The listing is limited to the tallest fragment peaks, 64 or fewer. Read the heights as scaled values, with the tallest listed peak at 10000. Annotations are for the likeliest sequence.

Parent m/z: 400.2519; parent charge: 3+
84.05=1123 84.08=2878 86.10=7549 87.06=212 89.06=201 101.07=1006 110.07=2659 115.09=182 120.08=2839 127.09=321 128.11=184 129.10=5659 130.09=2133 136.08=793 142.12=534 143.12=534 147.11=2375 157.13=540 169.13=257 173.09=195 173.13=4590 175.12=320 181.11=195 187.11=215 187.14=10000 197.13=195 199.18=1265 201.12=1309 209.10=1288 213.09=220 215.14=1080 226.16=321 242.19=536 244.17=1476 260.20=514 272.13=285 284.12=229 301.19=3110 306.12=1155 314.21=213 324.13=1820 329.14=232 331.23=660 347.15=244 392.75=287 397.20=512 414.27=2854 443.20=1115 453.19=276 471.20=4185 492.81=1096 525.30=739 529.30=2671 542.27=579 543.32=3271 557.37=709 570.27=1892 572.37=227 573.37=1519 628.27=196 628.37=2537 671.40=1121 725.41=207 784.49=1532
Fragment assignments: y1 +K at 147.11; y2 +L at 260.20; y3 +A at 331.23; y5 +PD at 543.32; y6 +K at 671.40; y7 +I at 784.49; y7++ at 392.75; y9++ +SI at 492.81; b2 +TL at 215.14; y1-H2O at 129.10; y1-NH3 at 130.09; y2-H2O at 242.19; y3-NH3 at 314.21; y5-H2O at 525.30; b2-H2O at 197.13; a2 at 187.14; int(PDA) at 284.12; int(PDAL) at 397.20; imm(K-NH3) at 84.08; imm(L/I) at 86.10
Call: TLSIIKPDALK
Estimated confidence: 0.99
Chemical formula: C55H99N13O16; Precursor error: +0.5 ppm; Protein: Nucleoside diphosphate kinase (ndk, P56075); Protein positions: 5-15; Residues the ladder does not order: T1-L2, S3-I4, P7-D8
Likely interfering peptide: HADFVVDIGPK (3+, m/z 399.88): b2 at 209.10; y2 at 244.17; y3 at 301.19; b3 at 324.13; y4 at 414.27; b4 at 471.20; y5 at 529.30; b5 at 570.27; y6 at 628.37

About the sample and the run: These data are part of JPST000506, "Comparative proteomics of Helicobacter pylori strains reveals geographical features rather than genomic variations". Experimental condition: organism: Helicobacter pylori. enzyme=trypsin.